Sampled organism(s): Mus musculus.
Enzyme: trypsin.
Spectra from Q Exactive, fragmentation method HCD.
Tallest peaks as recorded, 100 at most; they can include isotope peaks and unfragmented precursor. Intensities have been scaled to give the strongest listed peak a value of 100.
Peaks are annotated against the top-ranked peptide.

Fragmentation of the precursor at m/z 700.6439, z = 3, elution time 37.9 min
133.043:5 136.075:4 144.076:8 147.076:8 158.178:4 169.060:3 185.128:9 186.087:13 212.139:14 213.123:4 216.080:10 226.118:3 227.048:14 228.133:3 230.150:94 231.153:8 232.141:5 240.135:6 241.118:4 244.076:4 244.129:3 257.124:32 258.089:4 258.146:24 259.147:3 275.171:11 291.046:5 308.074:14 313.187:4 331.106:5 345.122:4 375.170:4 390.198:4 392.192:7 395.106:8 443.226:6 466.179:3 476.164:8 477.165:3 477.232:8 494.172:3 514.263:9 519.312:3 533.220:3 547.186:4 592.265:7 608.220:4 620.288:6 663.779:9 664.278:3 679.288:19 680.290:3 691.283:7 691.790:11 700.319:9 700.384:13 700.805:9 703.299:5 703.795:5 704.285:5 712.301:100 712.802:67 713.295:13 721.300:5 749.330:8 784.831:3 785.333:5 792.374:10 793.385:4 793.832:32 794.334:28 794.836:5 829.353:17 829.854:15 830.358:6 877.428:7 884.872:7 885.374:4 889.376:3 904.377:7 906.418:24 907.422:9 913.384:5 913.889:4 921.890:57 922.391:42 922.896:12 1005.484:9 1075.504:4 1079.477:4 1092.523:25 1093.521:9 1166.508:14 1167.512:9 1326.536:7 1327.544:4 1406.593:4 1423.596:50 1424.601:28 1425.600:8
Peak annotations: 133.043 = imm(C(cam)), 136.075 = imm(Y), 186.087 = GQ internal, 230.150 = a2, 231.153 = a2 isotope, 232.141 = y2, 240.135 = b2-H2O, 244.129 = DK internal, 257.124 = GQA internal, 258.089 = PC(+57.02) internal, 258.146 = b2, 259.147 = b2 isotope, 345.122 = PC(+57.02)S internal, 375.170 = y6++, 443.226 = b4, 514.263 = b5, 547.186 = PC(+57.02)SSD internal, 620.288 = y5, 663.779 = y11++, 664.278 = y11++ isotope, 703.299 = y12-H2O++, 703.795 = y12-H2O++ isotope, 712.301 = y12++, 712.802 = y12++ isotope, 749.330 = y6, 784.831 = y13-H2O++, 785.333 = y13-NH3++, 793.832 = y13++, 794.334 = y13++ isotope, 794.836 = y13++ 2nd isotope, 829.353 = y14++, 829.854 = y14++ isotope, 830.358 = y14++ 2nd isotope, 877.428 = y7, 884.872 = y15-NH3++, 885.374 = y15-NH3++ isotope, 913.384 = y16-NH3++, 913.889 = y16-NH3++ isotope, 921.890 = y16++, 922.391 = y16++ isotope, 922.896 = y16++ 2nd isotope, 1079.477 = y9, 1166.508 = y10, 1167.512 = y10 isotope, 1326.536 = y11, 1327.544 = y11 isotope, 1406.593 = y12-NH3, 1423.596 = y12, 1424.601 = y12 isotope, 1425.600 = y12 2nd isotope
Best match: (+57.02)-SLGQAYPC(+57.02)SSDKEC(+57.02)EVGR
Match probability: 0.65